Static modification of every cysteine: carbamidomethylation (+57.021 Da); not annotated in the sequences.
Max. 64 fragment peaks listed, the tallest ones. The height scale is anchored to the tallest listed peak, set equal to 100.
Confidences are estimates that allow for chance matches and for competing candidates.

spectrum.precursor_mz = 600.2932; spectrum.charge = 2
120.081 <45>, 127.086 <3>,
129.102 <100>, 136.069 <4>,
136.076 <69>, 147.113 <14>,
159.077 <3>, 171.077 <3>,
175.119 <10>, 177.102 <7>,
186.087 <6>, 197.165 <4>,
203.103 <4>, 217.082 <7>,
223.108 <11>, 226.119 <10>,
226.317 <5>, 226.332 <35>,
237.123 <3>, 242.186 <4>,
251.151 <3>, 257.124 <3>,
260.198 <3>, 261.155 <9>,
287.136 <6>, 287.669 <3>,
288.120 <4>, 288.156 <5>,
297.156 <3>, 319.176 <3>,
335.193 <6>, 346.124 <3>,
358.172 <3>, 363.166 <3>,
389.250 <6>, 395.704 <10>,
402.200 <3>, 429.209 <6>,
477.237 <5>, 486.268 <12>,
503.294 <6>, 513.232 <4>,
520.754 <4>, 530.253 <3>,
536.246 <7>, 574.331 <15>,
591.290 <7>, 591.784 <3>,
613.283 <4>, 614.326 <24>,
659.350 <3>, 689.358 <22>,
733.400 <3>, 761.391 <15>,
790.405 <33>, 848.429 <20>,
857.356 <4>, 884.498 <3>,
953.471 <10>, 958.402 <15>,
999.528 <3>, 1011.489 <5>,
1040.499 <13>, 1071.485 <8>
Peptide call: KLTDEYDSTK (0.99)
Chemical formula: C51H82N12O21 | Calculated mass: 1198.5717 Da | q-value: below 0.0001 | Taxon: Rattus norvegicus | Observed mass: 1198.572 Da | Order taken from the database: D4-E5, Y6-D7, S8-T9
Fragment matches: y1-H2O (129.102), immonium Y (136.076), y1 (147.113), b2 (242.186), y3 (335.193), int. TDE (346.124), y9++ (536.246), precursor-H2O++ (591.290), precursor-NH3++ (591.784), y5 (613.283), y7 (857.356), y8 (958.402), y9 (1071.485)
Probably mixed in: KTGQAAGFSYTDANKNK (3+), giving y2 (261.155), y3 (389.250), b5 (486.268), y4 (503.294), y5 (574.331), b7 (614.326), y6 (689.358), b8 (761.391), y7 (790.405), b9 (848.429), y8 (953.471), b10 (1011.489), y9 (1040.499)

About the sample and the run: The sample derives from Rattus norvegicus. Conditions of this sample: strain: Brown Norway; material: visual cortex. Proteins were proteolysed with trypsin. What were the spectra measured on? Orbitrap Exploris 480.